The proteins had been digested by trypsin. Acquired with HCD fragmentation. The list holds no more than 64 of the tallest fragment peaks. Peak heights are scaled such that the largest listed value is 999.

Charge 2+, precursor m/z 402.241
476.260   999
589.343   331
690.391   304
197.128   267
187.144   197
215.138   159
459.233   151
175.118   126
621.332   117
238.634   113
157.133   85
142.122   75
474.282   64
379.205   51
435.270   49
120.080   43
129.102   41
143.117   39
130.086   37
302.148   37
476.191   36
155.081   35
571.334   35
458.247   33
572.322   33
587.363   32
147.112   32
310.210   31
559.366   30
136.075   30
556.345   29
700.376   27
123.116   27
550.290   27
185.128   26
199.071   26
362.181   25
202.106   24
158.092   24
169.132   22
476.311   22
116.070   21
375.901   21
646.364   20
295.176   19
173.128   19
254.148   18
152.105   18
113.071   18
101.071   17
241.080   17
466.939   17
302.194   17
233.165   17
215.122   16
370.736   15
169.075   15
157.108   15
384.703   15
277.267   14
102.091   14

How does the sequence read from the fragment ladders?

The precursor at m/z 402.241 with charge 2+ has a neutral mass of 802.467 Da.

The y series goes from the C-terminus, and its starting value is water plus a proton (19.018):
y1 175.118: +156.100 = R
y3 379.205: +204.087 = a gap that could be F + G
y4 476.260: +97.055 = P
y5 589.343: +113.083 = L/I
y6 690.391: +101.048 = T
Mass difference, last y ion to MH+: 113.08 = L/I

Reading, N- to C-terminus: LTLP[204.087 Da]R (unresolved stretches are given as masses). L is written for L/I.

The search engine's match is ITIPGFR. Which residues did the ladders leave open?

204.087 Da is GF, whose residues add up to 204.090.
Whole peptide: calculated 802.470 Da, measured 802.467.

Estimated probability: 98%
Identified fragments:
ion	m/z
y4	476.260
y5	589.343
y6	690.391
b2-H2O	197.128
a2	187.144
b2	215.138
y4-NH3	459.233
y1	175.118
y4^2+	238.634
y3	379.205
immonium F	120.080
int. PGF	302.148
int. PG	155.081
y4-H2O	458.247
y5-NH3	572.322
b3-H2O	310.210
y3-NH3	362.181
y1-NH3	158.092
y5^2+	295.176
y1-H2O	157.108